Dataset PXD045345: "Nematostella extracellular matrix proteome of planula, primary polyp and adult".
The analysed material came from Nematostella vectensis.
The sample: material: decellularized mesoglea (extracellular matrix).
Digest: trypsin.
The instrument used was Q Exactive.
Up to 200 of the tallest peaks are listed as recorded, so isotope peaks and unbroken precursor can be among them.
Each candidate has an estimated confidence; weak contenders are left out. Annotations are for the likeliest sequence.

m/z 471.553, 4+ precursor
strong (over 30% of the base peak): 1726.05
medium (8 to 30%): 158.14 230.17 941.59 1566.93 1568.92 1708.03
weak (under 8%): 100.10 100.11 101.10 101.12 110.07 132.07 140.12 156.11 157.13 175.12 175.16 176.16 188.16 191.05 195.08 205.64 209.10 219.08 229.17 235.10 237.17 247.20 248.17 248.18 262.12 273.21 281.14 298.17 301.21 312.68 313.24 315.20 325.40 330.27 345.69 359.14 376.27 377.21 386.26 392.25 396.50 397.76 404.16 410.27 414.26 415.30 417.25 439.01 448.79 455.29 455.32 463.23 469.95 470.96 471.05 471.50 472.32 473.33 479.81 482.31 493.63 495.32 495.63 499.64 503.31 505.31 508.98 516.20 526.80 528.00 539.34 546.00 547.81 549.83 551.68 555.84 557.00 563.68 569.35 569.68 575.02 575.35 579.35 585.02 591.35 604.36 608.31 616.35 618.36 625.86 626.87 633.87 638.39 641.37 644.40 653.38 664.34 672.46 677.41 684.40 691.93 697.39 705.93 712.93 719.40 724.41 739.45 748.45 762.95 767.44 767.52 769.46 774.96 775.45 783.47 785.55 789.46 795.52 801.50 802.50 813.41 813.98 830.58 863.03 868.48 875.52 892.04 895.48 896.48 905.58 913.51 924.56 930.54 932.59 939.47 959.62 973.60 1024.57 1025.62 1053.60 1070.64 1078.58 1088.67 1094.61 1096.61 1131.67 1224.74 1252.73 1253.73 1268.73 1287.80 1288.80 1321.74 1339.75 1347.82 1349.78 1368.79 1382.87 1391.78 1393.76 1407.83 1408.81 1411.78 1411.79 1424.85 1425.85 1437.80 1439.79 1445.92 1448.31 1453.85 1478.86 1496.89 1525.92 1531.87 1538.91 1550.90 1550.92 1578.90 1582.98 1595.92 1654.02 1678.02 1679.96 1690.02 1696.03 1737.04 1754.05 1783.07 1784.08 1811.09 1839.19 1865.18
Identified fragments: imm H (110.07) | cleaved tag (230.17) | y_2++ (237.17) | a_1 (273.21) | b_1 (301.21) | y_1 (376.27) | y_7++++ (396.50) | a_2 (410.27) | y_2 (473.33) | b_7+++ (503.31) | b_6++ (705.93) | a_3 (767.52) | b_3 (795.52) | y_3 (830.58) | b_4 (924.56) | y_4 (959.62) | b_5 (1053.60) | y_5 (1088.67) | y_6 (1445.92) | y_7 (1582.98)
Assignment: [+229.1629]-AHK[+229.1629]EEK[+229.1629]PK[+229.1629] (strong, 90%)
Modified residues: a TMT 6/10/11-plex tag on the N-terminus, a TMT 6/10/11-plex tag on K3, a TMT 6/10/11-plex tag on K6 and a TMT 6/10/11-plex tag on K8
Chemical formula: C74[13C]16H151N17[15N]4O21
Calculated monoisotopic mass: 1882.1812 Da
Share of listed intensity explained: 17%
Bonds covered: 7 of 7
Species: Nematostella vectensis
Precursor neutral mass: 1882.183 Da